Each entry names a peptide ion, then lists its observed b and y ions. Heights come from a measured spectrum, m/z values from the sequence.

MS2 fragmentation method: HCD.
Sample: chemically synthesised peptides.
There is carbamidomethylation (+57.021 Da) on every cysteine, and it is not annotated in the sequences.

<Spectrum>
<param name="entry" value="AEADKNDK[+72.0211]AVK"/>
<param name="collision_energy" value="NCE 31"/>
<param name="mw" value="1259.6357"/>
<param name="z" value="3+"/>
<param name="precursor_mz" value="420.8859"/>
<Mz>147.113 159.113 201.087 246.181 259.171 272.124 317.218 387.151 437.753 495.267 515.246 517.334 530.785 595.307 632.361 746.404 874.499 944.432 989.526 1015.469</Mz>
<intensity>100 1 65 10 3 5 9 4 19 16 23 19 94 48 16 39 11 1 3 1</intensity>
<label>"y1" "y3(2+)" "b2" "y2" "y4(2+)" "b3" "y3" "b4" "y7(2+)" "y8(2+)" "b5" "y4" "y9(2+)" "y10(2+)" "y5" "y6" "y7" "b8" "y8" "b9"</label>
</Spectrum>

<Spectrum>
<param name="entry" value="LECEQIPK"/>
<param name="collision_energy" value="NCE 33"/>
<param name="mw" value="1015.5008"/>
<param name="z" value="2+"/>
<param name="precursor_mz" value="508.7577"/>
<Mz>147.113 243.134 244.166 357.250 403.165 452.216 614.351 660.266 774.381 903.424</Mz>
<intensity>48 32 100 9 5 4 10 14 73 33</intensity>
<label>"y1" "b2" "y2" "y3" "b3" "y7(2+)" "y5" "b5" "y6" "y7"</label>
</Spectrum>

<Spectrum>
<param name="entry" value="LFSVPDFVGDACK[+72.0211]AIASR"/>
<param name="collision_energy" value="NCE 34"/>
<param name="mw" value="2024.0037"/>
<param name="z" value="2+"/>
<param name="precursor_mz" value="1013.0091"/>
<Mz>175.119 261.160 262.151 333.188 348.192 446.272 517.309 717.425 1120.542</Mz>
<intensity>28 100 10 27 93 14 10 15 38</intensity>
<label>"y1" "b2" "y2" "y3" "b3" "y4" "y5" "y6" "y10"</label>
</Spectrum>

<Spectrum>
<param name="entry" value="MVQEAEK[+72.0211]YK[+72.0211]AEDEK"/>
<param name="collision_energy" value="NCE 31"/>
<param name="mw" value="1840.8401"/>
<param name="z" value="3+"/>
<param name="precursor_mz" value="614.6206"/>
<Mz>147.113 231.116 276.155 391.182 396.193 477.724 488.217 520.225 526.242 559.254 577.782 591.262 688.297 742.344 791.378 954.441</Mz>
<intensity>97 40 100 26 21 5 4 40 8 24 3 91 25 6 59 40</intensity>
<label>"y1" "b2" "y2" "y3" "y6(2+)" "y7(2+)" "b4" "y4" "b8(2+)" "b5" "y8(2+)" "y5" "b6" "y11(2+)" "y6" "y7"</label>
</Spectrum>